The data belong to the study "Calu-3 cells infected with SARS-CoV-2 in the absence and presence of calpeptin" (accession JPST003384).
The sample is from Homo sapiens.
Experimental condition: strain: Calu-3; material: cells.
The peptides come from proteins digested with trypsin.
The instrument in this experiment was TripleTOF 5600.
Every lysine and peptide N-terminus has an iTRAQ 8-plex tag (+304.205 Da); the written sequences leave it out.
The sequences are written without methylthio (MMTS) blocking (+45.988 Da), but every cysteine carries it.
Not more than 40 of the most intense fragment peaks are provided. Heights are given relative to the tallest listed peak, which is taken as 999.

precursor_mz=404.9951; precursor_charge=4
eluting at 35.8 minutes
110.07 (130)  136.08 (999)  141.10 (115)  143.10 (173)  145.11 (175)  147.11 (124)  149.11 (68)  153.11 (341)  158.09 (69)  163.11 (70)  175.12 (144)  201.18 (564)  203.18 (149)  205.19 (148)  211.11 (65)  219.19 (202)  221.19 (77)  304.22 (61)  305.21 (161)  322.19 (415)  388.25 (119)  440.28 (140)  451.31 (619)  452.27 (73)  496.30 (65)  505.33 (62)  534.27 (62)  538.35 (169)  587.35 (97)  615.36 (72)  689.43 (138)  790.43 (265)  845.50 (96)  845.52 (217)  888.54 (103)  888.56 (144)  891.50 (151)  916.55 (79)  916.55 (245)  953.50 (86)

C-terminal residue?
Residue: lysine (K).

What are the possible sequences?
LRDVGAYSK
Probability: 99%
Not ruled out: none close

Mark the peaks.
451.31: y1, 538.35: y2, 689.43: b3, 845.52: b5, 916.55: b6, 888.56: a6, 136.08: Y immonium